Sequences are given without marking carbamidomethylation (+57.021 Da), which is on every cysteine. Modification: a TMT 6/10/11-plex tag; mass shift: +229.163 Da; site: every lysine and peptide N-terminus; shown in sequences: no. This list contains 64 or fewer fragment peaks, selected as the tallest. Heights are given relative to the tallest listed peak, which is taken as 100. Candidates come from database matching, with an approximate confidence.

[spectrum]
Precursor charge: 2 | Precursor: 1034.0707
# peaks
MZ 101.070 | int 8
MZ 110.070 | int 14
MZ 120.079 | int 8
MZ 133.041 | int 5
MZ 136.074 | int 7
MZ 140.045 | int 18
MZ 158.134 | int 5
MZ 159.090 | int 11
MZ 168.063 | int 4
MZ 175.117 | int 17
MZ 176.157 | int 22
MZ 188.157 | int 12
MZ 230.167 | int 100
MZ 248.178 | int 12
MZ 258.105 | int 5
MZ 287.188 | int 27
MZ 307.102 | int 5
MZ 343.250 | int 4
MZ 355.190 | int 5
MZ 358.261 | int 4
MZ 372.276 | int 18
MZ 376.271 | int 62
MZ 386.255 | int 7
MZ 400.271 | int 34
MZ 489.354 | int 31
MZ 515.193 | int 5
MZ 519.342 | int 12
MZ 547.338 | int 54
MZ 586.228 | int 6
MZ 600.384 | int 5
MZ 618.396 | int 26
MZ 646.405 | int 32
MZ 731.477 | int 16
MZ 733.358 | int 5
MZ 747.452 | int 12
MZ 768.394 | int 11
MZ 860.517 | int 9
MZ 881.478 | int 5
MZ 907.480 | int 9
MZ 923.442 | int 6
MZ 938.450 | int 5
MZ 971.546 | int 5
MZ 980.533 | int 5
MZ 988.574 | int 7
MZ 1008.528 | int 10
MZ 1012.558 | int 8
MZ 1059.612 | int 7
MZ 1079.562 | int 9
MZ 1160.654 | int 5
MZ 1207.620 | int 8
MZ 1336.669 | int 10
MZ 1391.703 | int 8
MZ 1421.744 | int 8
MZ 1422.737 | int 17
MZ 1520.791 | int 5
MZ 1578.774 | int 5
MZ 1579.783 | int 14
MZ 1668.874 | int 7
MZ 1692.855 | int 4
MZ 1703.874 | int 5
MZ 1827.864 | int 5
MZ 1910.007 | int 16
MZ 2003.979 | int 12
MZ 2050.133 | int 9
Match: GLFVTCTAQEIQ[Deamidated]IK (0.99)
Chemical formula: C87[13C]8H157N19[15N]2O27S | Calculated mass: 2066.1488 Da | Error: -10.6 ppm | Bond coverage: 13 of 13 | Protein: ZP domain-containing protein (NEMVEDRAFT_v1g204835, A7S0C8) | Residues: 66-79 | Observed mass: 2066.127 Da | Order not shown by the fragments: none
Identified fragments: 101.070: immonium Q; 120.079: immonium F; 133.041: immonium C(cam); 230.167: intact tag; 258.105: int(QE); 287.188: b1+; 358.261: y1-H2O+; 372.276: a2+; 376.271: y1+; 400.271: b2+; 489.354: y2+; 519.342: a3+; 547.338: b3+; 600.384: y3-H2O+; 618.396: y3+; 646.405: b4+; 731.477: y4+; 747.452: b5+; 860.517: y5+; 907.480: b6+; 971.546: y6-NH3+; 980.533: a7+; 988.574: y6+; 1008.528: b7+; 1059.612: y7+; 1079.562: b8+; 1160.654: y8+; 1207.620: b9+; 1336.669: b10+; 1421.744: y10+; 1520.791: y11+; 1578.774: b12+

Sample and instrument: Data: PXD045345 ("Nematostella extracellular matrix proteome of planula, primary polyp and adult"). The sample was obtained from Nematostella vectensis. Recorded for this sample: material: decellularized mesoglea (extracellular matrix). Digestion of the proteins employed trypsin. Spectra from Q Exactive.